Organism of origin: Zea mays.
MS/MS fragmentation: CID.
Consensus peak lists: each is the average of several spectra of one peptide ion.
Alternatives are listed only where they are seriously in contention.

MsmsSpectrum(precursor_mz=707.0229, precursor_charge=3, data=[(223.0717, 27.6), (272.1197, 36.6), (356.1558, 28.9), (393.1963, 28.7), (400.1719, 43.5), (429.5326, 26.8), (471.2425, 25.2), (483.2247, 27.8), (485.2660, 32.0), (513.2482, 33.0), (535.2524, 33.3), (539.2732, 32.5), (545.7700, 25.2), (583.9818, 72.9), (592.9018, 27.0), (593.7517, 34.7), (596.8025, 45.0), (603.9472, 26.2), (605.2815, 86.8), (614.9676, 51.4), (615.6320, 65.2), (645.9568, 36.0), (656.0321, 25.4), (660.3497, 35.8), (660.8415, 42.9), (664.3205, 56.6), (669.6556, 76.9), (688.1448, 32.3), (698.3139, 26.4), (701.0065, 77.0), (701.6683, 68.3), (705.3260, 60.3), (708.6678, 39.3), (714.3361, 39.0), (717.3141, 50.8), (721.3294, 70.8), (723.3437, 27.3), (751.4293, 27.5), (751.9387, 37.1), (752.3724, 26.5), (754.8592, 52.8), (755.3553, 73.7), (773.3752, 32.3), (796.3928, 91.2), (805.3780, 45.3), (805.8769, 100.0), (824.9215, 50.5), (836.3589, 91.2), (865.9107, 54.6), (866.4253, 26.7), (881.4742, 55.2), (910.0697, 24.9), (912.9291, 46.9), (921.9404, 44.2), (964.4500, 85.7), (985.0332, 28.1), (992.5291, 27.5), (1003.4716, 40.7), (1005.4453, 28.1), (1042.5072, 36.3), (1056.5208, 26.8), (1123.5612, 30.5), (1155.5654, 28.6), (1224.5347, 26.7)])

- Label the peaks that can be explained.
  535.2524 y4
721.3294 y5
836.3589 y6
964.4500 y7
539.2732 y8++
796.3928 y12++
921.9404 y14++
614.9676 y14+++
1003.4716 y15++
714.3361 b5
1042.5072 b8
1155.5654 b9
912.9291 y14-H2O++
513.2482 b8-NH3++
701.0065 precursor-H2O+++
471.2425 internal NIKD

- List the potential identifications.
  IYNHWLTNIKDWC[+57.0215]ISR (99%)